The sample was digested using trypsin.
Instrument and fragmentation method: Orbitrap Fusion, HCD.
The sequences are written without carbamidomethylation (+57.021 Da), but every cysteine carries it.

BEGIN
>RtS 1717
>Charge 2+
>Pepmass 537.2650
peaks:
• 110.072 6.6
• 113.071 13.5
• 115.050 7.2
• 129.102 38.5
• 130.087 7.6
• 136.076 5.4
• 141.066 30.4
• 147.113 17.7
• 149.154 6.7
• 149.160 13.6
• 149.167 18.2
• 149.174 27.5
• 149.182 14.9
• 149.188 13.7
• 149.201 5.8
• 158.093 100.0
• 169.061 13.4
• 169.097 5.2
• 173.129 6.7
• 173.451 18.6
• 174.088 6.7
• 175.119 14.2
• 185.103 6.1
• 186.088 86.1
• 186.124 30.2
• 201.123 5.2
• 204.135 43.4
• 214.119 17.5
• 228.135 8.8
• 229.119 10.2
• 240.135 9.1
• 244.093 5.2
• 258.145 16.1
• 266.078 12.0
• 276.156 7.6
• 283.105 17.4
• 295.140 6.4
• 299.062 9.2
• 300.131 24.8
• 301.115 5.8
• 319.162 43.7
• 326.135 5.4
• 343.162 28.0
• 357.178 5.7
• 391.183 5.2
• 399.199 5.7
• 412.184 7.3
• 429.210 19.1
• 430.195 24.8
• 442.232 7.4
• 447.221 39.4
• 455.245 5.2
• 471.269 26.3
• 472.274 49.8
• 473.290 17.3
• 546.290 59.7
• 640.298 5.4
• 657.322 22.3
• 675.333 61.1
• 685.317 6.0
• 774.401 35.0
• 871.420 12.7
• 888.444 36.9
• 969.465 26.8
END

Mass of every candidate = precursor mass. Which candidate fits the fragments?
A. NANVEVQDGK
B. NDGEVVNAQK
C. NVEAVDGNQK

A, NANVEVQDGK. The matched b and y ions number 11 for A, 1 for B and 4 for C.

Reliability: 99%
Marked peaks:
y1 +K: 147.113
y2 +G: 204.135
y3 +D: 319.162
y4 +Q: 447.221
y5 +V: 546.290
y6 +E: 675.333
y7 +V: 774.401
y8 +N: 888.444
b2 +NA: 186.088
b3 +N: 300.131
b4 +V: 399.199
y1-H2O: 129.102
y1-NH3: 130.087
y2-H2O: 186.124
y4-H2O: 429.210
y4-NH3: 430.195
y6-H2O: 657.322
y8-NH3: 871.420
b2-NH3: 169.061
b3-NH3: 283.105
a2: 158.093
int(VE-CO): 201.123
int(NV): 214.119
int(VQ): 228.135
int(VE): 229.119
int(QD): 244.093
int(QDG): 301.115
int(NVE): 343.162
int(EVQ): 357.178
int(NVEV): 442.232